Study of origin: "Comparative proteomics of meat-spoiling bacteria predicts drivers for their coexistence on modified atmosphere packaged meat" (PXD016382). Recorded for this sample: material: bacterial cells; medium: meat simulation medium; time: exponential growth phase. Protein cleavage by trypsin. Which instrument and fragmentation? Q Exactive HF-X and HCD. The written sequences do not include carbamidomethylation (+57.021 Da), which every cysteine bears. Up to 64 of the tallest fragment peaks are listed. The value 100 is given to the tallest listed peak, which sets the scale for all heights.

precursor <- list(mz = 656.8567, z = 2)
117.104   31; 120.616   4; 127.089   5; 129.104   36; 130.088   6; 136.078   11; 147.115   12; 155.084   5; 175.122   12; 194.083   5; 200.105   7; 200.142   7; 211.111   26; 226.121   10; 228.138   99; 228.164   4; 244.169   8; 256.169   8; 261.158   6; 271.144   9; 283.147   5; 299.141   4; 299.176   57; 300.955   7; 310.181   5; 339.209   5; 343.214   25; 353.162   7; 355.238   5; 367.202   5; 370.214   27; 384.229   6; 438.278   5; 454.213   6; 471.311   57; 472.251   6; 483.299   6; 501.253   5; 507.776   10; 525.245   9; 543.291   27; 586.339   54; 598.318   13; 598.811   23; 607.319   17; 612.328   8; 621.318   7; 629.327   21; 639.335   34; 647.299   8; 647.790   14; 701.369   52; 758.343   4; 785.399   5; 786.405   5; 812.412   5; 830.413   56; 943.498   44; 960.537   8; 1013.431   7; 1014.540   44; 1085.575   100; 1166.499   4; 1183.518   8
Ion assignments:
| m/z | ion |
|---|---|
| 175.12 | y1 |
| 343.21 | y3 |
| 471.31 | y4 |
| 586.34 | y5 |
| 701.37 | y6 |
| 830.41 | y7 |
| 943.50 | y8 |
| 472.25 | y8²⁺ |
| 1014.54 | y9 |
| 507.78 | y9²⁺ |
| 1085.58 | y10 |
| 543.29 | y10²⁺ |
| 607.32 | y11²⁺ |
| 228.14 | b2 |
| 299.18 | b3 |
| 370.21 | b4 |
| 483.30 | b5 |
| 598.32 | y11-H2O²⁺ |
| 598.81 | y11-NH3²⁺ |
| 211.11 | b2-NH3 |
| 200.14 | a2 |
| 200.11 | int(QA) |
| 256.17 | int(AAL) |
| 271.14 | int(QAA) |
| 384.23 | int(QAAL) |
Call: VQAALEN(deam)DKPAR
Match confidence: 99%
Modified residues: deamidation on N7
Elemental formula: C55H93N17O20
Calculated mass: 1311.6783 Da
Precursor mass error: +15.7 ppm
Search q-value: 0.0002
Organism: Brochothrix thermosphacta
Order not fixed by the main ion series: P10-A11